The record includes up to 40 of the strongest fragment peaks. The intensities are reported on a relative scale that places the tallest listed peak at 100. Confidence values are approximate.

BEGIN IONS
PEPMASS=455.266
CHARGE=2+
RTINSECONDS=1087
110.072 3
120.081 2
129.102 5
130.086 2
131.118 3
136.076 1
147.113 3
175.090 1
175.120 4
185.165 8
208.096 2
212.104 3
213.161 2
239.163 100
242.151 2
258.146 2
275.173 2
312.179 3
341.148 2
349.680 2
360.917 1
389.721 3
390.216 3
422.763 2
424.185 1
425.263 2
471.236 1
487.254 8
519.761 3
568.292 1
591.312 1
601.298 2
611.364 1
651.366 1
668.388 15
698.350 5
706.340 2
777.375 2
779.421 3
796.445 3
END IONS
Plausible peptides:
1. IQGSVLHR (very strong)
Formula: C39H68N14O11
Calculated mass: 908.5192 Da
Matched intensity: 20%
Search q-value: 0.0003
Observed mass: 908.517 Da
Order not fixed by the main ion series: S4-V5
Marked peaks:
110.072 imm(H)
175.120 y1
242.151 b2
312.179 y2
389.721 y7-H2O 2+
390.216 y7-NH3 2+
425.263 y3
611.364 y5
651.366 y6-NH3
668.388 y6
779.421 y7-NH3
796.445 y7

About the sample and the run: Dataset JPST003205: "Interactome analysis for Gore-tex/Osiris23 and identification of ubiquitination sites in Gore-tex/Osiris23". Source organism: Drosophila melanogaster. Sample conditions: strain: Schneider 2 (S2) cells; material: cultured cells; medium: Sf-900II serum-free medium. Protease: trypsin.